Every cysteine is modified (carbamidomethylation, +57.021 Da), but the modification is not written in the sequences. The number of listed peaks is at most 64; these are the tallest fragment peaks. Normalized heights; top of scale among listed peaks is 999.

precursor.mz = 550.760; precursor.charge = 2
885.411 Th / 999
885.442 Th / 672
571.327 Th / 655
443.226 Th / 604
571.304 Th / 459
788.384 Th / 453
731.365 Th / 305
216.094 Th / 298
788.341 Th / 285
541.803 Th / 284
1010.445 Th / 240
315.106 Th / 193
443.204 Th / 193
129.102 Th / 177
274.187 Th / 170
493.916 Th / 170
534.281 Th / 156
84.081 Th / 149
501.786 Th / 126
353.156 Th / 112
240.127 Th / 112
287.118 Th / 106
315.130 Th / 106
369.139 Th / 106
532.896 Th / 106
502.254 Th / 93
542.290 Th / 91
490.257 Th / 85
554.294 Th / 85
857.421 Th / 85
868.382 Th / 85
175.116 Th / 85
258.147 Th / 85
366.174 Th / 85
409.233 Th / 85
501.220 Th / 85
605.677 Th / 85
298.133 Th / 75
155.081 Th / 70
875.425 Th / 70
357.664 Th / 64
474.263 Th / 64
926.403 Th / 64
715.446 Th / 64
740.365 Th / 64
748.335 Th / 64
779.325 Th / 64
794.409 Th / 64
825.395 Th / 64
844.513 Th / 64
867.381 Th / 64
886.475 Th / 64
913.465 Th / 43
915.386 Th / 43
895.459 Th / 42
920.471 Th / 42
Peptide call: TNPGCPAEVR
ID confidence: 99%
Modifications: only the fixed ones
Molecular formula: C44H73N15O16S
Calculated monoisotopic mass: 1099.5080 Da
Share of listed intensity explained: 35%
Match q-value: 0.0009
Protein's organism: Homo sapiens
Stretches of unproven order: T1-N2, A7-E8
Annotated peaks:
885.411 Th / 999 [y8]
885.442 Th / 672 [unknown]
571.327 Th / 655 [y5]
443.226 Th / 604 [unknown]
571.304 Th / 459 [unknown]
788.384 Th / 453 [y7]
731.365 Th / 305 [unknown]
216.094 Th / 298 [b2]
788.341 Th / 285 [unknown]
541.803 Th / 284 [unknown]
1010.445 Th / 240 [unknown]
315.106 Th / 193 [unknown]
443.204 Th / 193 [y8²⁺]
129.102 Th / 177 [unknown]
274.187 Th / 170 [y2]
493.916 Th / 170 [unknown]
534.281 Th / 156 [unknown]
84.081 Th / 149 [unknown]
501.786 Th / 126 [unknown]
353.156 Th / 112 [unknown]
240.127 Th / 112 [unknown]
287.118 Th / 106 [unknown]
315.130 Th / 106 [unknown]
369.139 Th / 106 [unknown]
532.896 Th / 106 [unknown]
502.254 Th / 93 [unknown]
542.290 Th / 91 [unknown]
490.257 Th / 85 [unknown]
554.294 Th / 85 [y5-NH3]
857.421 Th / 85 [unknown]
868.382 Th / 85 [y8-NH3]
175.116 Th / 85 [y1]
258.147 Th / 85 [unknown]
366.174 Th / 85 [y6²⁺]
409.233 Th / 85 [unknown]
501.220 Th / 85 [unknown]
605.677 Th / 85 [unknown]
298.133 Th / 75 [unknown]
155.081 Th / 70 [unknown]
875.425 Th / 70 [unknown]
357.664 Th / 64 [y6-NH3²⁺]
474.263 Th / 64 [y4]
926.403 Th / 64 [b9]
715.446 Th / 64 [unknown]
740.365 Th / 64 [unknown]
748.335 Th / 64 [unknown]
779.325 Th / 64 [unknown]
794.409 Th / 64 [unknown]
825.395 Th / 64 [unknown]
844.513 Th / 64 [unknown]
867.381 Th / 64 [unknown]
886.475 Th / 64 [unknown]
913.465 Th / 43 [unknown]
915.386 Th / 43 [unknown]
895.459 Th / 42 [unknown]
920.471 Th / 42 [unknown]

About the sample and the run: Derived from Homo sapiens. The sample: material: induced pluripotent stem cells; strain: 32R1-P32. The enzyme used for digestion was trypsin. Acquisition instrument: TripleTOF 5600.